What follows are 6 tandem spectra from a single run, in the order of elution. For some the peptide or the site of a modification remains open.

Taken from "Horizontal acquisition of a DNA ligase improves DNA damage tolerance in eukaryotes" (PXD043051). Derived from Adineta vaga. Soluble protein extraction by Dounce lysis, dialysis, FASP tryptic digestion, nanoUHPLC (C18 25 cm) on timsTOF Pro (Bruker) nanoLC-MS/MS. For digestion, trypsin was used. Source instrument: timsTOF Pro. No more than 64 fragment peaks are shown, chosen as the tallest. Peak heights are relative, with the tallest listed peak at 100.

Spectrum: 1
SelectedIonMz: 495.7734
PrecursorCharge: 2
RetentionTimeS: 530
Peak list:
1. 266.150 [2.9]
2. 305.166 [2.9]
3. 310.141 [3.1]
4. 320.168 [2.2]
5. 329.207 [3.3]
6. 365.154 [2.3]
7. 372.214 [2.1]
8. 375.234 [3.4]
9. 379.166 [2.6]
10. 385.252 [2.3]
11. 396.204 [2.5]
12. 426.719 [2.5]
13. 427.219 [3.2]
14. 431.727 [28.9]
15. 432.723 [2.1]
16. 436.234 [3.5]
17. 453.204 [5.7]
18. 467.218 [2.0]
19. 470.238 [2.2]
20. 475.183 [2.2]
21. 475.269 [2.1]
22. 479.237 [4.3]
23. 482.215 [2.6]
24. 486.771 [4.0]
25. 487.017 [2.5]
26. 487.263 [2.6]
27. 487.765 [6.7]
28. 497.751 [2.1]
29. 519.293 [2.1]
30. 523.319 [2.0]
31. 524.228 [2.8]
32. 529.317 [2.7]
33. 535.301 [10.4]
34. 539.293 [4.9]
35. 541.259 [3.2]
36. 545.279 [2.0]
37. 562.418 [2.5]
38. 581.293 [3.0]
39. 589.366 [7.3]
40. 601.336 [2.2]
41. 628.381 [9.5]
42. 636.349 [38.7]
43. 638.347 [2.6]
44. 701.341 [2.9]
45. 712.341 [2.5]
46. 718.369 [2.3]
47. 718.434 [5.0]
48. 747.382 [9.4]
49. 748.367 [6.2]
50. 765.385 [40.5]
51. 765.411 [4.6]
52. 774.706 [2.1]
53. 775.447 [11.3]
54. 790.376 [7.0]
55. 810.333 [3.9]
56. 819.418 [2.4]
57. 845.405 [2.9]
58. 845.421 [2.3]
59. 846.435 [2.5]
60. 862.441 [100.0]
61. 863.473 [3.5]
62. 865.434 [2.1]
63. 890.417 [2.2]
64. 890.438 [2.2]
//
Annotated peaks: none made
Shortlist: no peptide assigned

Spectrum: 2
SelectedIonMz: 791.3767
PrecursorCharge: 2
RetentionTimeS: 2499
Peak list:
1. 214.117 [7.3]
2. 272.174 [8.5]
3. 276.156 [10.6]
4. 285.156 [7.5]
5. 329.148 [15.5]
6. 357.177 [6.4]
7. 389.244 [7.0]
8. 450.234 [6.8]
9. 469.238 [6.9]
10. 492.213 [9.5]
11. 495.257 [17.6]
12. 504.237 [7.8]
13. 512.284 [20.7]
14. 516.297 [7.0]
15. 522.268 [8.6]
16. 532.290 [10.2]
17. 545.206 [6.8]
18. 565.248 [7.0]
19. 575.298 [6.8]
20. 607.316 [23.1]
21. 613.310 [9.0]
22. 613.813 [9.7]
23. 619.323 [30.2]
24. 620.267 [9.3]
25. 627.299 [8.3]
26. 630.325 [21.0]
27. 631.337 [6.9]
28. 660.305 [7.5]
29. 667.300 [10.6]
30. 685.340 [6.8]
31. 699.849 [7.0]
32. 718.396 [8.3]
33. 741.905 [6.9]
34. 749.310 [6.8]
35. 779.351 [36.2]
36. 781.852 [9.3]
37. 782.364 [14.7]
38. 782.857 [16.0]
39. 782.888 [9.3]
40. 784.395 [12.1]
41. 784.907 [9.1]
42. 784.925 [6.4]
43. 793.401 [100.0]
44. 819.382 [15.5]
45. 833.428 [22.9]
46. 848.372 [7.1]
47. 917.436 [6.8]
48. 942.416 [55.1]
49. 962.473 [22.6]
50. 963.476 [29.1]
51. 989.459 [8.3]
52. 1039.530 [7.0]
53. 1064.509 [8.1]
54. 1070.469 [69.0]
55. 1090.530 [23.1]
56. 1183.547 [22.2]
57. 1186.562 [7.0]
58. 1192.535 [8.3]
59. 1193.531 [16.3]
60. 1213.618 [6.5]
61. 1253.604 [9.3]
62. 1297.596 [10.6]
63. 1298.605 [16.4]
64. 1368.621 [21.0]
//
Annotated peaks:
y5	575.298
b5-NH3	613.310
b5	630.325
precursor-NH3++	781.852
y7	819.382
y10	1192.535
y10 isotope	1193.531
Shortlist:
1. KC[Carbamidomethyl]VELMDEIAEDK via the M+2 peak [possible, 55%]
2. another sequence or form [possible, 45%]

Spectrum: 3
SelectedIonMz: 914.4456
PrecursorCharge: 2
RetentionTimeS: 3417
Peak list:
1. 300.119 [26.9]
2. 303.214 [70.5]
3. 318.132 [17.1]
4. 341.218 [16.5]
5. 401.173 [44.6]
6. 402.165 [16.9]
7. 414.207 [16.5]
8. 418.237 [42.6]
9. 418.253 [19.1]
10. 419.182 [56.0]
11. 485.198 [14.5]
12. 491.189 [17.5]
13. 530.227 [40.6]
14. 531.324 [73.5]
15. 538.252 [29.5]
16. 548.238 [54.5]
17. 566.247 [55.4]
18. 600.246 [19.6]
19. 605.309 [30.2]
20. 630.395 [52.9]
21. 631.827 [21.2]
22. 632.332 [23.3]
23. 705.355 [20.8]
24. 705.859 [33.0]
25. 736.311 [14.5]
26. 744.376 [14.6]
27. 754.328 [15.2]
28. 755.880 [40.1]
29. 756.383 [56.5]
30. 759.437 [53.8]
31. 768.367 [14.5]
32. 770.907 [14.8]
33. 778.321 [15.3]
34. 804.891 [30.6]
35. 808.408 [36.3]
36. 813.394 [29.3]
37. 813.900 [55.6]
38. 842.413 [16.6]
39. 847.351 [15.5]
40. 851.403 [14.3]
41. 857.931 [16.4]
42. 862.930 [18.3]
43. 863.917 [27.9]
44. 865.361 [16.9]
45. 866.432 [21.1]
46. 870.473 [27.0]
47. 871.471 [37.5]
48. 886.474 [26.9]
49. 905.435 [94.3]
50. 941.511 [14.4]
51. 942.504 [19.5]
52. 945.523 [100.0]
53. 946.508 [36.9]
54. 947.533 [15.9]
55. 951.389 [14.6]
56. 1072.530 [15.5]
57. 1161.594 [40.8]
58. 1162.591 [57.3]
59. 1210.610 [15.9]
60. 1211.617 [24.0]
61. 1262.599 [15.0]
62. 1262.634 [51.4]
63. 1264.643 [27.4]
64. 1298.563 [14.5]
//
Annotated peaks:
TDT-H2O internal	300.119
y2	303.214
TDT internal	318.132
y3	418.237
y4	531.324
y5	630.395
y6	759.437
y7	945.523
y9	1161.594
y9 isotope	1162.591
Shortlist:
1. NTDTFSSEWEVIDRK via the M+1 peak [probable, 85%]
2. another sequence or form [unlikely, 15%]
Bonds covered: 7 of 14
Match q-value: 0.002

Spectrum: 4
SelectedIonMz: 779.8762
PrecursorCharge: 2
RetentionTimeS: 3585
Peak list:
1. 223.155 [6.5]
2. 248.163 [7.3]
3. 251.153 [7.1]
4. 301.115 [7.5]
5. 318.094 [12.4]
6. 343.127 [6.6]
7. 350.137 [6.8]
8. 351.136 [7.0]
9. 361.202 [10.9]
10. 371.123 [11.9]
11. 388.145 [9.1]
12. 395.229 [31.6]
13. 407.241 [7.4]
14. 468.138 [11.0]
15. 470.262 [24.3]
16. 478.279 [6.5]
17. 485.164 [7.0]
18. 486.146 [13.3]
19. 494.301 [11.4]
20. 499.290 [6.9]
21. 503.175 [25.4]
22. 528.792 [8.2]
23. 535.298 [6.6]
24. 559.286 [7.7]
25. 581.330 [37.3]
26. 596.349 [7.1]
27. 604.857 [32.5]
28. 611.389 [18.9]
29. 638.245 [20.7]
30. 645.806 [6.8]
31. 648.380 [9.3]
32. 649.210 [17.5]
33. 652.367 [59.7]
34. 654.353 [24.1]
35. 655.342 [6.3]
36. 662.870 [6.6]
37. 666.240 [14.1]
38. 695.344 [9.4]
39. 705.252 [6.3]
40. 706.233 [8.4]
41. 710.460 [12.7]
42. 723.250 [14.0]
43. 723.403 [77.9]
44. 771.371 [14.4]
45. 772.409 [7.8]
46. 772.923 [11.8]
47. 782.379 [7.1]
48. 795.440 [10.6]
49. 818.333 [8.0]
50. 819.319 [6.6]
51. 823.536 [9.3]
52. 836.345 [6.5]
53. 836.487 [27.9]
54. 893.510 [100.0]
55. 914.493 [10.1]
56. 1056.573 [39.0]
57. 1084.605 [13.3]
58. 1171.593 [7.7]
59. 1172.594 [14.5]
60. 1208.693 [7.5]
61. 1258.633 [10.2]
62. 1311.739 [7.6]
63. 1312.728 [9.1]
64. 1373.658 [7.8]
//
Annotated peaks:
y2	248.163
b3	301.115
DSD internal	318.094
b4-NH3	371.123
b4	388.145
y3	395.229
b5-H2O	485.164
b5-NH3	486.146
y4	494.301
b5	503.175
y10++	528.792
y5	581.330
a6	638.245
b6-NH3	649.210
y6	652.367
b6	666.240
b7-H2O	705.252
b7-NH3	706.233
b7	723.250
y7	723.403
precursor-NH3++	771.371
b8-H2O	818.333
b8-NH3	819.319
b8	836.345
y8	836.487
y9	893.510
y10	1056.573
y11	1171.593
y12	1258.633
y13	1373.658
Shortlist:
1. ANDSDYGLAASVFTK [likely, 75%]
2. another sequence or form [unlikely, 25%]

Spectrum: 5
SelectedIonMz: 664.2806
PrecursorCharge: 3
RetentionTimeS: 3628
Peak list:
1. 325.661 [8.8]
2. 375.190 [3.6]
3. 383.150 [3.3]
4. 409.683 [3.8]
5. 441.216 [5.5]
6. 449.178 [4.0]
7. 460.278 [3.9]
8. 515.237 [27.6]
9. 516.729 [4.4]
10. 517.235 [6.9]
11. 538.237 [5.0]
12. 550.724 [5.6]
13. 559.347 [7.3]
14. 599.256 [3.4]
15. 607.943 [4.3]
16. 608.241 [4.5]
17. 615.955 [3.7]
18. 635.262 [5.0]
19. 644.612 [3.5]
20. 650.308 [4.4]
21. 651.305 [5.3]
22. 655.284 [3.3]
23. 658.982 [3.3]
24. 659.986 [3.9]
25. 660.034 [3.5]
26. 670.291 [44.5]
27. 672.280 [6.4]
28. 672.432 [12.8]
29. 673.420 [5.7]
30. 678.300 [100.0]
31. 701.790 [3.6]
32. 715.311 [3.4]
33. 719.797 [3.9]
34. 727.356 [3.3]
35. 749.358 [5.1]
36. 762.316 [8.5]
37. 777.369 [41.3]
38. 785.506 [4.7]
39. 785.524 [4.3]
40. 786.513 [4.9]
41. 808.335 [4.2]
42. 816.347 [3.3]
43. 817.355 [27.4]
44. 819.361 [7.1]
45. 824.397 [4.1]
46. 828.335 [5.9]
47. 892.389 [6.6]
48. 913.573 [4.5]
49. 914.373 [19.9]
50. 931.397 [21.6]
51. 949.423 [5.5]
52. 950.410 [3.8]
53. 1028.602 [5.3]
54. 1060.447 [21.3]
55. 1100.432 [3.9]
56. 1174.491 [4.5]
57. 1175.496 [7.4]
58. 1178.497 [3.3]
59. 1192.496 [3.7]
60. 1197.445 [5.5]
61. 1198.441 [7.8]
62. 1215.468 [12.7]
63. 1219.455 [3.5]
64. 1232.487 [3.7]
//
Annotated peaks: none made
Shortlist: unassigned

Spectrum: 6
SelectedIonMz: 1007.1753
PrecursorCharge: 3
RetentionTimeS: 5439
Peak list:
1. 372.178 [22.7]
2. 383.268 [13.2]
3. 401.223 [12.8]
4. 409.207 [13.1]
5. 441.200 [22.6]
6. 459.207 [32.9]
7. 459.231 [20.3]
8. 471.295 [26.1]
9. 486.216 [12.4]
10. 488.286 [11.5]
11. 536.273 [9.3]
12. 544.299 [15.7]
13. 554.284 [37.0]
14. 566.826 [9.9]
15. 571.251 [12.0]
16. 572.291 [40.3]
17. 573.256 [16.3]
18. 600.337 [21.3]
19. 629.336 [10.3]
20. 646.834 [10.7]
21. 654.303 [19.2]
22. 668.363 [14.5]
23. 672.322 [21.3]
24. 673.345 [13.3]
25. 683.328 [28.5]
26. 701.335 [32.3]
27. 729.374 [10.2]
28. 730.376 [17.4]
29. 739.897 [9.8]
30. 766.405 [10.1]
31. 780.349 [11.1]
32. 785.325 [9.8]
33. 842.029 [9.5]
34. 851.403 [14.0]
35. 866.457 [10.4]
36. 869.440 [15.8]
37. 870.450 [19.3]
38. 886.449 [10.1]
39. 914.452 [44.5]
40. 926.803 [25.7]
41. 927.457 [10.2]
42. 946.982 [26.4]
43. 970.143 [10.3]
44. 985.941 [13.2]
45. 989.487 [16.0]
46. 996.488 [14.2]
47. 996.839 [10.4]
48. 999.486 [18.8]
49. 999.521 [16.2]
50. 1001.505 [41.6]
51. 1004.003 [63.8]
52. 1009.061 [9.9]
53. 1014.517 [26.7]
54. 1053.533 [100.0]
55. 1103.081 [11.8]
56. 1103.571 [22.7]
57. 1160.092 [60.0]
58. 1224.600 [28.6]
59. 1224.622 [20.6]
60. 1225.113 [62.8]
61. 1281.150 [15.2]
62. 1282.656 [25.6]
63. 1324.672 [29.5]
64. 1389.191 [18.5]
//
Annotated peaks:
b3	372.178
b4-H2O	441.200
b4	459.207
y4	471.295
a5	544.299
b5-H2O	554.284
b5	572.291
y5	600.337
a6	673.345
b6-H2O	683.328
b6	701.335
y6	729.374
a8	886.449
b8	914.452
y18++	946.982
b9-NH3	996.488
precursor-NH3+++	1001.505
y19++	1004.003
y20++	1053.533
y21++	1103.081
y22++	1160.092
y23++	1224.622
y24++	1281.150
y25++	1324.672
y26++	1389.191
Shortlist:
1. IEESLENVVNGVME[Methyl]AAAGHQVVEEPINK [unlikely, 30%]
2. another sequence or form [likely, 70%]